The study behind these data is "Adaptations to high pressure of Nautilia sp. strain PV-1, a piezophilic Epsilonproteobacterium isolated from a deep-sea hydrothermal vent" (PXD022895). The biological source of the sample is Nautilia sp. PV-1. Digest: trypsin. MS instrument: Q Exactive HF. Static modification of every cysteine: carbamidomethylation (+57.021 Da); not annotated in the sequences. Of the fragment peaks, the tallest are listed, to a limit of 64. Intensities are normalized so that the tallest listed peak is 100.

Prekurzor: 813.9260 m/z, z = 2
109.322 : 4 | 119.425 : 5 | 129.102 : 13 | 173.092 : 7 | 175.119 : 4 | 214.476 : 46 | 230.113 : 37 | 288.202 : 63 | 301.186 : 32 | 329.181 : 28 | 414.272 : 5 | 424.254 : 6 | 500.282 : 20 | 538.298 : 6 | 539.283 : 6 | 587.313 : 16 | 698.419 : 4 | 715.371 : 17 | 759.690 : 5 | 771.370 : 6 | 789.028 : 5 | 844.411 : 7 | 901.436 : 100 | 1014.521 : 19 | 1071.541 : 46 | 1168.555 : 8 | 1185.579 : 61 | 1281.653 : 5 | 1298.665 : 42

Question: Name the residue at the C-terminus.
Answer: Arginine, i.e. R.

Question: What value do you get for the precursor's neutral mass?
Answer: Computed: 1625.837 Da. Method: (m/z − 1.00728) × 2.

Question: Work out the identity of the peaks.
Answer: 175.12 (y1+) | 288.20 (y2+) | 500.28 (y4+) | 587.31 (y5+) | 715.37 (y6+) | 844.41 (y7+) | 901.44 (y8+) | 1014.52 (y9+) | 1071.54 (y10+) | 1185.58 (y11+) | 1298.67 (y12+) | 173.09 (b2+) | 230.11 (b3+) | 329.18 (b4+) | 1168.56 (y11-NH3+) | 424.25 (b5-H2O+) | 538.30 (b6-H2O+) | 539.28 (b6-NH3+) | 301.19 (a4+)

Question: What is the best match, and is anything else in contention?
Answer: TAGVLNGIGEQSPDIR
How sure: 99%
Lower-ranked matches: -

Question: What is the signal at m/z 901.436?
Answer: m/z 901.436 is labelled y8+, which refers to the last 8 residues (GEQSPDIR), charge 1+.

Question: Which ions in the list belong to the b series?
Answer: b2, b3 and b4.